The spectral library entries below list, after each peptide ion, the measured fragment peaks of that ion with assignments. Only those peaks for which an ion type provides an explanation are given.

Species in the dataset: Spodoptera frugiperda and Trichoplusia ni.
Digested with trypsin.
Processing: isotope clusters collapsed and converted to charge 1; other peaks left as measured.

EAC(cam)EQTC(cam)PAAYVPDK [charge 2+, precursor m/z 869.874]
Mz=129.102; rel_int=8; id=y1-H2O+
Mz=130.086; rel_int=7; id=y1-NH3+
Mz=133.043; rel_int=35; id=immonium C(cam)
Mz=136.076; rel_int=6; id=immonium Y
Mz=147.113; rel_int=19; id=y1+
Mz=169.097; rel_int=4; id=int PA
Mz=173.092; rel_int=4; id=a2+
Mz=183.076; rel_int=6; id=b2-H2O+
Mz=185.092; rel_int=4; id=int PD-CO
Mz=201.087; rel_int=4; id=b2+
Mz=213.087; rel_int=11; id=int PD
Mz=240.134; rel_int=9; id=int PAA
Mz=262.086; rel_int=6; id=int TC(cam)
Mz=262.139; rel_int=20; id=y2+
Mz=290.080; rel_int=20; id=int C(cam)E
Mz=329.127; rel_int=4; id=int C(cam)PA
Mz=341.182; rel_int=6; id=y3-H2O+
Mz=343.107; rel_int=25; id=b3-H2O+
Mz=359.192; rel_int=100; id=y3+
Mz=361.116; rel_int=14; id=b3+
Mz=403.197; rel_int=17; id=int PAAY
Mz=418.139; rel_int=9; id=int C(cam)EQ
Mz=458.261; rel_int=19; id=y4+
Mz=472.150; rel_int=6; id=b4-H2O+
Mz=502.267; rel_int=12; id=int PAAYV
Mz=621.323; rel_int=6; id=y5+
Mz=692.362; rel_int=5; id=y6+
Mz=701.255; rel_int=4; id=b6-H2O+
Mz=860.448; rel_int=18; id=y8+
Mz=1020.481; rel_int=8; id=y9+
Mz=1121.525; rel_int=9; id=y10+
Certainty: firm, 99%

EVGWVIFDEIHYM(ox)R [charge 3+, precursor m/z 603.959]
Mz=110.072; rel_int=14; id=immonium H
Mz=120.081; rel_int=41; id=immonium F
Mz=136.076; rel_int=8; id=immonium Y
Mz=159.092; rel_int=64; id=immonium W
Mz=175.119; rel_int=22; id=y1+
Mz=201.123; rel_int=100; id=a2+
Mz=211.108; rel_int=25; id=b2-H2O+
Mz=229.118; rel_int=15; id=b2+
Mz=268.129; rel_int=5; id=b3-H2O+
Mz=286.140; rel_int=4; id=b3+
Mz=322.154; rel_int=5; id=y2+
Mz=343.176; rel_int=25; id=int VGW
Mz=376.186; rel_int=5; id=int IFD
Mz=392.146; rel_int=15; id=int FDE
Mz=421.220; rel_int=17; id=y3-CH4SO+
Mz=454.209; rel_int=18; id=b4-H2O+
Mz=485.217; rel_int=14; id=y3+
Mz=505.228; rel_int=6; id=int IFDE
Mz=558.277; rel_int=36; id=y4-CH4SO+
Mz=620.291; rel_int=7; id=y9++
Mz=622.276; rel_int=34; id=y4+
Mz=671.362; rel_int=18; id=y5-CH4SO+
Mz=735.360; rel_int=11; id=y5+
Mz=800.405; rel_int=22; id=y6-CH4SO+
Mz=864.405; rel_int=8; id=y6+
Mz=915.430; rel_int=42; id=y7-CH4SO+
Mz=979.425; rel_int=30; id=y7+
Mz=1062.500; rel_int=80; id=y8-CH4SO+
Mz=1126.497; rel_int=49; id=y8+
Mz=1175.586; rel_int=27; id=y9-CH4SO+
Mz=1239.582; rel_int=4; id=y9+
Certainty: firm, 99%

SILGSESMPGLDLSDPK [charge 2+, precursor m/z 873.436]
Mz=129.102; rel_int=10; id=y1-H2O+
Mz=147.113; rel_int=8; id=y1+
Mz=173.129; rel_int=84; id=a2+
Mz=183.114; rel_int=6; id=b2-H2O+
Mz=201.123; rel_int=70; id=b2+
Mz=226.155; rel_int=9; id=y2-H2O+
Mz=240.134; rel_int=10; id=int LGS-H2O
Mz=244.166; rel_int=63; id=y2+
Mz=258.145; rel_int=12; id=int LGS
Mz=286.103; rel_int=6; id=int SES-H2O
Mz=296.197; rel_int=6; id=b3-H2O+
Mz=304.113; rel_int=6; id=int SES
Mz=314.208; rel_int=8; id=b3+
Mz=359.194; rel_int=6; id=y3+
Mz=383.193; rel_int=31; id=int PGLD
Mz=446.224; rel_int=9; id=y4+
Mz=496.279; rel_int=11; id=int PGLDL
Mz=559.310; rel_int=16; id=y5+
Mz=656.328; rel_int=6; id=b7-H2O+
Mz=674.339; rel_int=11; id=b7+
Mz=844.441; rel_int=7; id=y8+
Mz=941.493; rel_int=100; id=y9+
Mz=1072.535; rel_int=11; id=b11+
Mz=1159.567; rel_int=18; id=y11+
Mz=1288.607; rel_int=5; id=y12+
Mz=1375.642; rel_int=6; id=y13+
Mz=1432.667; rel_int=9; id=y14+
Certainty: firm, 99%

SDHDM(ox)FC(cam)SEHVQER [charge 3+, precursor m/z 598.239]
Mz=110.072; rel_int=100; id=immonium H
Mz=112.087; rel_int=3; id=immonium R-NH3
Mz=120.081; rel_int=21; id=immonium F
Mz=133.043; rel_int=11; id=immonium C(cam)
Mz=158.092; rel_int=4; id=y1-NH3+
Mz=175.071; rel_int=3; id=a2+
Mz=175.119; rel_int=26; id=y1+
Mz=203.066; rel_int=2; id=b2+
Mz=209.140; rel_int=4; id=int HV-CO
Mz=225.098; rel_int=4; id=int DH-CO
Mz=237.135; rel_int=3; id=int HV
Mz=253.093; rel_int=17; id=int DH
Mz=263.070; rel_int=5; id=int DM(ox)
Mz=304.161; rel_int=6; id=y2+
Mz=308.108; rel_int=2; id=int FC(cam)
Mz=322.114; rel_int=12; id=b3-H2O+
Mz=340.124; rel_int=8; id=b3+
Mz=415.195; rel_int=4; id=y3-NH3+
Mz=432.220; rel_int=29; id=y3+
Mz=437.141; rel_int=4; id=b4-H2O+
Mz=455.151; rel_int=9; id=b4+
Mz=531.289; rel_int=36; id=y4+
Mz=538.185; rel_int=3; id=b5-CH4SO+
Mz=602.186; rel_int=5; id=b5+
Mz=668.347; rel_int=49; id=y5+
Mz=685.255; rel_int=4; id=b6-CH4SO+
Mz=721.260; rel_int=6; id=a6+
Mz=749.255; rel_int=4; id=b6+
Mz=779.380; rel_int=5; id=y6-H2O+
Mz=797.391; rel_int=8; id=y6+
Mz=884.422; rel_int=15; id=y7+
Mz=1044.456; rel_int=16; id=y8+
Mz=1191.520; rel_int=11; id=y9+
Mz=1274.559; rel_int=7; id=y10-CH4SO+
Mz=1389.584; rel_int=10; id=y11-CH4SO+
Mz=1526.644; rel_int=22; id=y12-CH4SO+
Mz=1590.642; rel_int=5; id=y12+
Mz=1641.669; rel_int=3; id=y13-CH4SO+
Certainty: firm, 99%

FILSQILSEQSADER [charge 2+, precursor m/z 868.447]
Mz=120.081; rel_int=52; id=immonium F
Mz=175.119; rel_int=39; id=y1+
Mz=201.123; rel_int=18; id=int LS
Mz=216.098; rel_int=26; id=int SQ
Mz=217.082; rel_int=24; id=int SE
Mz=227.175; rel_int=9; id=int IL
Mz=233.165; rel_int=100; id=a2+
Mz=242.150; rel_int=9; id=int QI
Mz=261.160; rel_int=90; id=b2+
Mz=304.161; rel_int=93; id=y2+
Mz=311.171; rel_int=15; id=int LSQ-H2O
Mz=312.152; rel_int=8; id=int LSE-H2O
Mz=329.183; rel_int=26; id=int LSQ
Mz=330.168; rel_int=9; id=int LSE
Mz=374.245; rel_int=19; id=b3+
Mz=442.266; rel_int=16; id=int ILSQ
Mz=577.256; rel_int=12; id=y5+
Mz=705.314; rel_int=20; id=y6+
Mz=834.357; rel_int=17; id=y7+
Mz=921.389; rel_int=76; id=y8+
Mz=1016.459; rel_int=10; id=y9-H2O+
Mz=1034.474; rel_int=90; id=y9+
Mz=1147.559; rel_int=48; id=y10+
Mz=1258.592; rel_int=7; id=y11-NH3+
Mz=1275.611; rel_int=14; id=y11+
Mz=1362.649; rel_int=44; id=y12+
Mz=1475.738; rel_int=25; id=y13+
Certainty: firm, 99%

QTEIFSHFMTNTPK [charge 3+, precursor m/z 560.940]
Mz=110.072; rel_int=96; id=immonium H
Mz=120.081; rel_int=100; id=immonium F
Mz=129.102; rel_int=36; id=y1-H2O+
Mz=130.086; rel_int=14; id=y1-NH3+
Mz=147.113; rel_int=30; id=y1+
Mz=197.104; rel_int=7; id=int SH-CO
Mz=212.102; rel_int=13; id=b2-H2O+
Mz=213.087; rel_int=15; id=b2-NH3+
Mz=216.097; rel_int=6; id=int TN
Mz=225.098; rel_int=19; id=int SH
Mz=226.155; rel_int=17; id=y2-H2O+
Mz=231.097; rel_int=7; id=int TE
Mz=244.165; rel_int=60; id=y2+
Mz=285.134; rel_int=16; id=int HF
Mz=341.146; rel_int=12; id=b3-H2O+
Mz=342.129; rel_int=7; id=b3-NH3+
Mz=345.213; rel_int=8; id=y3+
Mz=354.155; rel_int=9; id=int FSH-H2O
Mz=372.166; rel_int=15; id=int FSH
Mz=454.227; rel_int=12; id=b4-H2O+
Mz=601.297; rel_int=8; id=b5-H2O+
Mz=673.328; rel_int=7; id=y6-H2O+
Mz=688.328; rel_int=11; id=b6-H2O+
Mz=691.343; rel_int=24; id=y6+
Mz=820.396; rel_int=8; id=y7-H2O+
Mz=825.388; rel_int=19; id=b7-H2O+
Mz=838.411; rel_int=34; id=y7+
Mz=972.454; rel_int=12; id=b8-H2O+
Mz=975.469; rel_int=35; id=y8+
Mz=1044.486; rel_int=7; id=y9-H2O+
Mz=1062.501; rel_int=20; id=y9+
Mz=1191.555; rel_int=8; id=y10-H2O+
Mz=1209.569; rel_int=17; id=y10+
Certainty: firm, 99%